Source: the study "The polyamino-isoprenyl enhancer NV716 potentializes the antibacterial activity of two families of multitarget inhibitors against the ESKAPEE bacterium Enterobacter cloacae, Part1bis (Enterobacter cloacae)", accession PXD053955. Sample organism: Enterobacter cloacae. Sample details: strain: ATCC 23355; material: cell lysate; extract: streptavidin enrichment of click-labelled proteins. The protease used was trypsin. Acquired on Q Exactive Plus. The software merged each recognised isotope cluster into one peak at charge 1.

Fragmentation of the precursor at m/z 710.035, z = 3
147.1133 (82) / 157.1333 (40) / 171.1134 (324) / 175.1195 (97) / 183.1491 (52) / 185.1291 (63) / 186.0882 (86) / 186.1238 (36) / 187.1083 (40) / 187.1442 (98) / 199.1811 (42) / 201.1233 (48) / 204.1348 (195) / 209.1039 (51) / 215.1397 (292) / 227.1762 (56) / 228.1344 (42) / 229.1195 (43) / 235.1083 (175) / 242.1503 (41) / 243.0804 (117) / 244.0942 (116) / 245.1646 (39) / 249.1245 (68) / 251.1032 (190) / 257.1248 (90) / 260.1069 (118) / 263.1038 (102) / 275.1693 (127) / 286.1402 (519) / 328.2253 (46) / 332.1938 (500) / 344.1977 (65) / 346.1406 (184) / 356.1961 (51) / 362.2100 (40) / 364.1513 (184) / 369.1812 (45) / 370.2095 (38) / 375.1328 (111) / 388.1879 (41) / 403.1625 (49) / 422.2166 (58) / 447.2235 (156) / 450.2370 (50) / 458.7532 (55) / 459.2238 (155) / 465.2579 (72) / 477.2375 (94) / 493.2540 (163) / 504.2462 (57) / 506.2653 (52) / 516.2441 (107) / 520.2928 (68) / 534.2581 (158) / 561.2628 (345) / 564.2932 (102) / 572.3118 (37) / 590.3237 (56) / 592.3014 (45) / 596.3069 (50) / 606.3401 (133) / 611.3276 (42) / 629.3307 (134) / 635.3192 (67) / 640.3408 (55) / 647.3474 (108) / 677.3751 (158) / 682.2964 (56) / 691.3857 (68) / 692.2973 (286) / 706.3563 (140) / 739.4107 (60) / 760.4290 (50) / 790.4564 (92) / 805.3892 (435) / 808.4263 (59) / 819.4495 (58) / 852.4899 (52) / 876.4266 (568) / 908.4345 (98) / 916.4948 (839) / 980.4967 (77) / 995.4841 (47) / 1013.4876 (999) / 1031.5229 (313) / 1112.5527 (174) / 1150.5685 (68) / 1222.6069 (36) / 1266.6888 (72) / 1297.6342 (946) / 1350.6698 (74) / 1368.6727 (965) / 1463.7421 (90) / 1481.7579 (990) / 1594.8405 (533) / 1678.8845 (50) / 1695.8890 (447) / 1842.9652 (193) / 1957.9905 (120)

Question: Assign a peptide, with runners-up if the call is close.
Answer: GIDFTLLAGQVHALMGGN[Deamidated]GAGK [firm, 99%]

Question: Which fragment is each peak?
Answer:
147.1133  y1
157.1333  LA-CO internal
171.1134  b2
185.1291  LA internal
186.0882  GQ internal
186.1238  y2-H2O
187.1083  y2-NH3
187.1442  TL-CO internal
199.1811  LL-CO internal
201.1233  ID-CO internal
204.1348  y2
209.1039  HA internal
215.1397  TL internal
227.1762  LL internal
228.1344  QV internal
229.1195  ID internal
235.1083  DF-CO internal
242.1503  LAG internal
244.0942  N[Deamidated]GA internal
249.1245  FT internal
257.1248  AGQ internal
263.1038  DF internal
275.1693  y3
286.1402  b3
328.2253  TLL internal
332.1938  y4
344.1977  FTL-H2O internal
346.1406  DFT-H2O internal
356.1961  AGQV internal
362.2100  FTL internal
364.1513  DFT internal
370.2095  LAGQ internal
422.2166  GQVH internal
447.2235  y5
477.2375  IDFT internal
504.2462  y6
506.2653  a5
516.2441  b5-H2O
534.2581  b5
561.2628  y7
629.3307  b6-H2O
647.3474  b6
760.4290  b7
805.3892  y9
876.4266  y10
1013.4876  y11
1112.5527  y12
1297.6342  y14
1368.6727  y15
1481.7579  y16
1594.8405  y17
1695.8890  y18
1842.9652  y19
1957.9905  y20

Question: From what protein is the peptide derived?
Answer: Autoinducer 2 import ATP-binding protein LsrA (lsrA, A0ABD0BQL4), residues 22 to 43 (other genes whose proteins hold it: 1).